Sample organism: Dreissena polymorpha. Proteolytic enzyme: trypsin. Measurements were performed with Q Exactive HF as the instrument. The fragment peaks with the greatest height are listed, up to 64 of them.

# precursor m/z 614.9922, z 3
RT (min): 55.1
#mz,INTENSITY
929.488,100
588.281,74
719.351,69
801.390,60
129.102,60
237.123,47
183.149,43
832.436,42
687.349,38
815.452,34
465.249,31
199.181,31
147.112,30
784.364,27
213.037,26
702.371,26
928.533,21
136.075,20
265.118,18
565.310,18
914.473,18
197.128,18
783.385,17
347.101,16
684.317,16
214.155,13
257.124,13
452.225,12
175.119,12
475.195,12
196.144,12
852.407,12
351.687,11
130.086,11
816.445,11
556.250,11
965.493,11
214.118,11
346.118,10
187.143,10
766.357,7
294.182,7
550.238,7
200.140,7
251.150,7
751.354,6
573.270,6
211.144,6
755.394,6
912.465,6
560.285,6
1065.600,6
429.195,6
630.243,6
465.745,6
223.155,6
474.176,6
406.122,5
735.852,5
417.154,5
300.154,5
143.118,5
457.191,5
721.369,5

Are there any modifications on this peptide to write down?
Yes, it is modified: carbamidomethylation on C2 and carbamidomethylation on C12.

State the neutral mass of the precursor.
By the relation M = (m/z − 1.00728) × 3, M is 1841.955 Da.

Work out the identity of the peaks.
147.112 (y1), 719.351 (y6), 832.436 (y7), 929.488 (y8), 465.249 (y8++), 475.195 (b4), 588.281 (b5), 687.349 (b6), 801.390 (b7), 914.473 (b8), 129.102 (y1-H2O), 130.086 (y1-NH3), 912.465 (y8-NH3), 457.191 (b4-H2O), 783.385 (b7-H2O), 784.364 (b7-NH3), 560.285 (a5), 183.149 (int. LP-CO), 211.144 (int. LP), 214.118 (int. VN), 257.124 (int. QQ), 300.154 (int. ADI), 346.118 (int. GC[Carbamidomethyl]Q), 347.101 (int. C[Carbamidomethyl]AD), 417.154 (int. C[Carbamidomethyl]QQ), 474.176 (int. GC[Carbamidomethyl]QQ), 684.317 (int. PLGC[Carbamidomethyl]QQ)

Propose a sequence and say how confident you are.
#1 KC[Carbamidomethyl]ADIVNLPLGC[Carbamidomethyl]QQVK	confident